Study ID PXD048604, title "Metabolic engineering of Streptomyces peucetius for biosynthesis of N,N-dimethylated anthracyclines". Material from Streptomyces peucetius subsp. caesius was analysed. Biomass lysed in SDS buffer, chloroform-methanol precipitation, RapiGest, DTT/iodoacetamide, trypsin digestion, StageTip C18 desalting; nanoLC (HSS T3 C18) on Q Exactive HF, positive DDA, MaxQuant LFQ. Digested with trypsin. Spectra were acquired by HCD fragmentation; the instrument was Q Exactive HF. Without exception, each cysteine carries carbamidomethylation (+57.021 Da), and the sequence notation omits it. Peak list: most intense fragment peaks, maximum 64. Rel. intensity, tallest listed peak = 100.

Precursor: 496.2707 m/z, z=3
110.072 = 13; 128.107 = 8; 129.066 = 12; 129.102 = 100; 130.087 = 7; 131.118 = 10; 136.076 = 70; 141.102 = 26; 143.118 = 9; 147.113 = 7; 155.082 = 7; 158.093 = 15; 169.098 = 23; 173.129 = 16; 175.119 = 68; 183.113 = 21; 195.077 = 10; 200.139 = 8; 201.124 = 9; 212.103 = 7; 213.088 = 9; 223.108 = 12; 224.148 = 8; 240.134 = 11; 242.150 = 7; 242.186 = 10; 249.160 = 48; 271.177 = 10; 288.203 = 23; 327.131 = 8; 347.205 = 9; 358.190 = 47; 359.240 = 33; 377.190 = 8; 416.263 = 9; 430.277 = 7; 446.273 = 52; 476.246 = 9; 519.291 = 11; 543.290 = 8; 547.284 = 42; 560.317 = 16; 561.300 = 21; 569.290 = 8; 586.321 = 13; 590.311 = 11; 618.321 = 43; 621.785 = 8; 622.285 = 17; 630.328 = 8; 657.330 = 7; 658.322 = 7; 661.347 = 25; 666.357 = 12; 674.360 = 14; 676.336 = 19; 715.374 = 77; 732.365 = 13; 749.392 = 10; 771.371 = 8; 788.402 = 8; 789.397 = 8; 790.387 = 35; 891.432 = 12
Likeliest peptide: LKETNLNNNSALR, probability 98%
Mods: none | Formula: C61H107N21O22 | Backbone bonds with an ion: 9 of 12 | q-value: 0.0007 | Organism: Streptomyces peucetius
Ions assigned: y1 175.119, y4 446.273, y3 359.240, y2 288.203, y5 560.317, y1-NH3 158.093, y6 674.360, b5 586.321, b2 242.186, y2-NH3 271.177, y5-NH3 543.290, b5-NH3 569.290, y7-NH3 771.371, y7 788.402, y6-NH3 657.330